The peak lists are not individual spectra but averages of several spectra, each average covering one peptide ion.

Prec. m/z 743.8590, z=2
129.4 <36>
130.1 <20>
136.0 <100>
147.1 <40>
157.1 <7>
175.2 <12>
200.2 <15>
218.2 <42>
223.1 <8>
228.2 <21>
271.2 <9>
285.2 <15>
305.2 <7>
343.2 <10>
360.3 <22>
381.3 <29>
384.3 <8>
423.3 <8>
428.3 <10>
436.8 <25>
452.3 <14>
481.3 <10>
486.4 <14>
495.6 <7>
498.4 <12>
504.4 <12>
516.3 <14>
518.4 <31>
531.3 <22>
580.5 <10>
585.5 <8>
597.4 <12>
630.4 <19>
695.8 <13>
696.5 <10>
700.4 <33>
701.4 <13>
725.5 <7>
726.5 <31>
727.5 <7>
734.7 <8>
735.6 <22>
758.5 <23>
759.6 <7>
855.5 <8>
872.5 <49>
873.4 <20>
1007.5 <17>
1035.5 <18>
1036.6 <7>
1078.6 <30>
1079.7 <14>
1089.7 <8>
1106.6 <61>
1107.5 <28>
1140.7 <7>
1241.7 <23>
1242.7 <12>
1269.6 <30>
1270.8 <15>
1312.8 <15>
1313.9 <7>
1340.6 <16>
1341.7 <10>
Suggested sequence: RNMEVQNYAYAK
Est. probability: 99%
Intensity explained: 63%
Backbone bonds with an ion: 9 of 11
Order not fixed by the main ion series: R1-N2, M3-E4
Fragment matches:
129.4 <36> n/a
130.1 <20> y1-NH3
136.0 <100> imm. Y
147.1 <40> y1
157.1 <7> n/a
175.2 <12> n/a
200.2 <15> y2-H2O
218.2 <42> y2
223.1 <8> n/a
228.2 <21> n/a
271.2 <9> b2
285.2 <15> n/a
305.2 <7> n/a
343.2 <10> n/a
360.3 <22> n/a
381.3 <29> y3
384.3 <8> b3-H2O
423.3 <8> n/a
428.3 <10> n/a
436.8 <25> b7++
452.3 <14> y4
481.3 <10> n/a
486.4 <14> n/a
495.6 <7> n/a
498.4 <12> n/a
504.4 <12> n/a
516.3 <14> n/a
518.4 <31> b8++
531.3 <22> b4
580.5 <10> n/a
585.5 <8> n/a
597.4 <12> y5-H2O
630.4 <19> b5
695.8 <13> n/a
696.5 <10> n/a
700.4 <33> n/a
701.4 <13> n/a
725.5 <7> n/a
726.5 <31> n/a
727.5 <7> n/a
734.7 <8> n/a
735.6 <22> n/a
758.5 <23> b6
759.6 <7> b6 iso1
855.5 <8> b7-NH3
872.5 <49> b7
873.4 <20> b7 iso1
1007.5 <17> a8
1035.5 <18> b8
1036.6 <7> b8 iso1
1078.6 <30> a9
1079.7 <14> n/a
1089.7 <8> n/a
1106.6 <61> b9
1107.5 <28> b9 iso1
1140.7 <7> n/a
1241.7 <23> a10
1242.7 <12> n/a
1269.6 <30> b10
1270.8 <15> b10 iso1
1312.8 <15> n/a
1313.9 <7> n/a
1340.6 <16> b11
1341.7 <10> b11 iso1

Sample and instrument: Organism(s): Zea mays. Fragmented by HCD. Expect fragment mass errors of up to 0.5 m/z.